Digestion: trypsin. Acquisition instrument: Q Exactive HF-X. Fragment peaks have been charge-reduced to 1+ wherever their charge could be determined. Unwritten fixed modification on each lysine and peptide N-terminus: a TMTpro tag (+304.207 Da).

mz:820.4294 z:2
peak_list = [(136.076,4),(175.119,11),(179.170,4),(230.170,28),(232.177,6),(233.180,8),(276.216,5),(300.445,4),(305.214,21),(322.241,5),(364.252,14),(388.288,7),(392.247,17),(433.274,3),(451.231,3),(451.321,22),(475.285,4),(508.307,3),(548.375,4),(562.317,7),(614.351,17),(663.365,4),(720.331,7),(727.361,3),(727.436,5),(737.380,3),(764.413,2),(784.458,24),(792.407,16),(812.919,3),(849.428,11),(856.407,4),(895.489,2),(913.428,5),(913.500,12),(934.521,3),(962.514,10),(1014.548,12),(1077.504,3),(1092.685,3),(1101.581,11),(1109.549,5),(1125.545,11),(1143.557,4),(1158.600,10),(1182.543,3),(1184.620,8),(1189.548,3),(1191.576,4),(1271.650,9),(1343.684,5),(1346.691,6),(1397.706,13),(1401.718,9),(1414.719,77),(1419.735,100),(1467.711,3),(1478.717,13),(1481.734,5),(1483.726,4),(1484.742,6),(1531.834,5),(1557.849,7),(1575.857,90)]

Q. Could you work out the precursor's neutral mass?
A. 1638.844 Da, calculated as (m/z − 1.00728) × 2.

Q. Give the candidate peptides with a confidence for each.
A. SM(ox)STEGLM(diox)K [0.90]

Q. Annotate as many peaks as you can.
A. 305.214 [cleaved tag], 364.252 [a1], 392.247 [b1], 451.321 [y1], 475.285 [b2-CH4SO], 562.317 [b3-CH4SO], 614.351 [y2], 663.365 [b4-CH4SO], 727.361 [b4], 727.436 [y3], 784.458 [y4], 792.407 [b5-CH4SO], 849.428 [b6-CH4SO], 856.407 [b5], 895.489 [y5-H2O], 913.428 [b6], 913.500 [y5], 962.514 [b7-CH4SO], 1014.548 [y6], 1101.581 [y7], 1125.545 [b8-CH4SO], 1184.620 [y8-CH4SO], 1189.548 [b8]